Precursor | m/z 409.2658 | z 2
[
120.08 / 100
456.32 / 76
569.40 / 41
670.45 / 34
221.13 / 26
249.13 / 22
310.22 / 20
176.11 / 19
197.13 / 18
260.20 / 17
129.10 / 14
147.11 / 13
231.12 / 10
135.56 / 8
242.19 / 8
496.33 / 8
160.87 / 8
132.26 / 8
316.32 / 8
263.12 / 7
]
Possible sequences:
  FTIPVLK (confidence 99%)
Chemical formula: C41H68N8O9
Calculated mass: 816.5109 Da
Share of listed intensity explained: 86%
Cleavages seen: 5 of 6
From protein: Cytochrome-c3 hydrogenase, gamma subunit (DEACI_4123, A0A8S0X7G8)
Neutral mass: 816.517 Da
Marked peaks:
- y1, 147.11
- y2, 260.20
- y4, 456.32
- y5, 569.40
- y6, 670.45
- b2, 249.13
- y1-H2O, 129.10
- y2-H2O, 242.19
- b2-H2O, 231.12
- a2, 221.13
- int. PV, 197.13
- int. IPV, 310.22
- F immonium, 120.08

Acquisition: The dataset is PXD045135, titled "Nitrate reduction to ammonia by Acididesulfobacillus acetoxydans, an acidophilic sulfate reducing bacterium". The sample under study is from Acididesulfobacillus acetoxydans. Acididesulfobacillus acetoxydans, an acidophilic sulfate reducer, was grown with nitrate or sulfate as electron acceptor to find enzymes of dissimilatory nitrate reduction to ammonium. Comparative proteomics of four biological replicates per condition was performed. enzyme=trypsin. Spectra from Orbitrap Exploris 480, fragmentation method HCD.